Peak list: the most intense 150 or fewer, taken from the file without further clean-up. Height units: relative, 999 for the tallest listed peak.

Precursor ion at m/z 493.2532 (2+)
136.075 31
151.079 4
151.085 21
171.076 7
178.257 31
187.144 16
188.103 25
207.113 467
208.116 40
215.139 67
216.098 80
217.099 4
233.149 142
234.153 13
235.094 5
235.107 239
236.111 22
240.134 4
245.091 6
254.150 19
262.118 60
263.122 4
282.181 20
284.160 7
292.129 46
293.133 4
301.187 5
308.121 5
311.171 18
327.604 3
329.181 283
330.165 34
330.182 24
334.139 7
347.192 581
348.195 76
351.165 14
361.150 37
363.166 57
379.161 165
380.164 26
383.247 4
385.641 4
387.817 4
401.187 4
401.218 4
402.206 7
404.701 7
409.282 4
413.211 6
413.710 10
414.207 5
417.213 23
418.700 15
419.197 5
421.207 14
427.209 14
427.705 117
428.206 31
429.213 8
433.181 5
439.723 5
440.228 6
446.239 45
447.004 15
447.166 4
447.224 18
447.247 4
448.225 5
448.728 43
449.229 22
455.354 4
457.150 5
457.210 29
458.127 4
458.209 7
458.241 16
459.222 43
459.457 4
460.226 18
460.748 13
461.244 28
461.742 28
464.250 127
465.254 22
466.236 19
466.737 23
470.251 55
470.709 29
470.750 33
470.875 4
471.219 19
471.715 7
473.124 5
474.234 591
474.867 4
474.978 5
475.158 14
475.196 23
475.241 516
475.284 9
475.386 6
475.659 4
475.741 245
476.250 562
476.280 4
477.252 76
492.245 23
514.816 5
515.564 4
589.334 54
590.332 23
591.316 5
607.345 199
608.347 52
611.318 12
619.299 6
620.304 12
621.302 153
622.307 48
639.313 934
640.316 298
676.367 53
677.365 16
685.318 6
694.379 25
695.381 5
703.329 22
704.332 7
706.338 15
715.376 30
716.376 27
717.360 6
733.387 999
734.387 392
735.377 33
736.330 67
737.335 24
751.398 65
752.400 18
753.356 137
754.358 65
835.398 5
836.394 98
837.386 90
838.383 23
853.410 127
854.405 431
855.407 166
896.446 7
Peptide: AYGSLFNTI (0.99)
Precursor mass error: +0.2 ppm
Share of listed intensity explained: 77%
Protein match: Kynurenine--oxoglutarate transaminase 3 (KYAT3, Q6YP21)
Protein positions: 134-142
Protein's organism: Homo sapiens
Peak assignments:
- y2, 233.149
- y3, 347.192
- y5, 607.345
- y6, 694.379
- y7, 751.398
- b2, 235.107
- b3, 292.129
- b4, 379.161
- b6, 639.313
- b7, 753.356
- b8, 854.405
- y2-18, 215.139
- y3-18, 329.181
- y3-17, 330.165
- y4-18, 476.250
- y5-18, 589.334
- y6-18, 676.367
- y7-18, 733.387
- y8-18, 896.446
- b4-18, 361.150
- b5-18, 474.234
- b6-18, 621.302
- b7-17, 736.330
- b8-18, 836.394
- a2, 207.113
- a4, 351.165
- a6, 611.318
- internal NT-28, 188.103
- internal NT, 216.098
- internal FN, 262.118
- internal YGS, 308.121
- internal FNT, 363.166
- internal YGSL, 421.207
- immonium Y, 136.075
- a2 13C, 208.116
- internal NT 13C, 217.099
- y2 13C, 234.153
- b2 13C, 236.111
- internal FN 13C, 263.122
- b3 13C, 293.133
- y3-18 13C, 330.182
- y3 13C, 348.195
- b4 13C, 380.164
- y4-18 13C, 477.252
- y5-18 13C, 590.332
- y5 13C, 608.347
- b6-18 13C, 622.307
- b6 13C, 640.316
- y6-18 13C, 677.365
- y6 13C, 695.381
- y7-18 13C, 734.387
- b7-17 13C, 737.335
- y7 13C, 752.400
- b7 13C, 754.358
- b8 13C, 855.407

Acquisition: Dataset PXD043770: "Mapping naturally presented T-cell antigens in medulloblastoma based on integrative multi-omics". The sample was prepared from Homo sapiens. Experimental condition: material: brain tumor tissue; clinical group: medulloblastoma; extract: HLA class I immunoprecipitation (W6/32). Protease: none. Measured on Orbitrap Fusion Lumos (CID).